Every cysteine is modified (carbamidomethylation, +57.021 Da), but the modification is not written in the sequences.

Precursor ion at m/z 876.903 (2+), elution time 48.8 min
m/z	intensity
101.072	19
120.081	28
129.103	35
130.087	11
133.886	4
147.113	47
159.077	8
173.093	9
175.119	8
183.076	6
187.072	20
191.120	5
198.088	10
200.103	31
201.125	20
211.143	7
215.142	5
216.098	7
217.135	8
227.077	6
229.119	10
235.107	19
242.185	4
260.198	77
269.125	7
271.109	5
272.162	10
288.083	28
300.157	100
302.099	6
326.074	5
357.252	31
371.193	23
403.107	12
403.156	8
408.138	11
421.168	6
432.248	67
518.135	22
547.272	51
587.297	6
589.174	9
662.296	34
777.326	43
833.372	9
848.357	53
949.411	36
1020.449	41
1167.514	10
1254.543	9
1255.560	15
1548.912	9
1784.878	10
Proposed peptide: ADIAQSFATADDDGDIK (very high, 99%)
PTMs: none
Elemental formula: C73H113N19O31
Theoretical neutral mass: 1751.7850 Da
Measured neutral mass: 1751.791 Da
Annotation: immonium Q = 101.072, immonium F = 120.081, y1-H2O = 129.103, y1-NH3 = 130.087, y1 = 147.113, a2 = 159.077, internal-AT = 173.093, b2 = 187.072, internal-QS-H2O = 198.088, internal-AQ = 200.103, internal-DI-CO = 201.125, internal-QS = 216.098, internal-DI = 229.119, internal-SF = 235.107, y2-H2O = 242.185, y2 = 260.198, a3 = 272.162, internal-DDG = 288.083, b3 = 300.157, internal-ADD = 302.099, b4 = 371.193, internal-DDDG = 403.107, y4 = 432.248, y5 = 547.272, y6 = 662.296, y7 = 777.326, y8 = 848.357, y9 = 949.411, y10 = 1020.449, y11 = 1167.514, y12 = 1254.543

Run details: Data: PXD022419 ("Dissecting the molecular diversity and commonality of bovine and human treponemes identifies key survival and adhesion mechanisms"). Conditions of this sample: material: cell pellet. Protease: trypsin. Spectra were acquired on Q Exactive.